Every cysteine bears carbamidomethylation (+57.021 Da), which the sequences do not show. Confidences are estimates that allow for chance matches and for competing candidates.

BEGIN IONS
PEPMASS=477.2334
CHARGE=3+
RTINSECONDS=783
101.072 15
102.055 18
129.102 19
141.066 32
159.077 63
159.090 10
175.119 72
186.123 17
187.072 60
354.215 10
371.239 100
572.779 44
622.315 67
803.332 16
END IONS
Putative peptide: GEVMRDDAGQPVR (confidence 90%)
Elemental formula: C57H96N20O21S | Monoisotopic mass: 1428.6780 Da | Explained intensity: 89% | Bond coverage: 5 of 12 | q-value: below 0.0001 | Protein's organism: Caulobacter vibrioides | Order not shown by the fragments: G1-E2, M4-D7, A8-Q10, P11-V12
Annotation:
| m/z | ion |
|---|---|
| 101.072 | Q immonium |
| 102.055 | E immonium |
| 159.077 | a2 |
| 175.119 | y1 |
| 186.123 | y3^2 |
| 187.072 | b2 |
| 354.215 | y3-NH3 |
| 371.239 | y3 |
| 572.779 | y10^2 |
| 622.315 | y11^2 |
| 803.332 | b7 |

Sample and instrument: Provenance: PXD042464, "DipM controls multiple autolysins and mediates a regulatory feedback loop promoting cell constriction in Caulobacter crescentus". organism=Caulobacter vibrioides. Recorded for this sample: strain: NA1000 derivative; material: cells; extract: anti-FLAG co-immunoprecipitation after formaldehyde crosslinking. Proteins were subjected to digestion with trypsin. Mass spectrometer: Q Exactive Plus. Fragmentation method: HCD.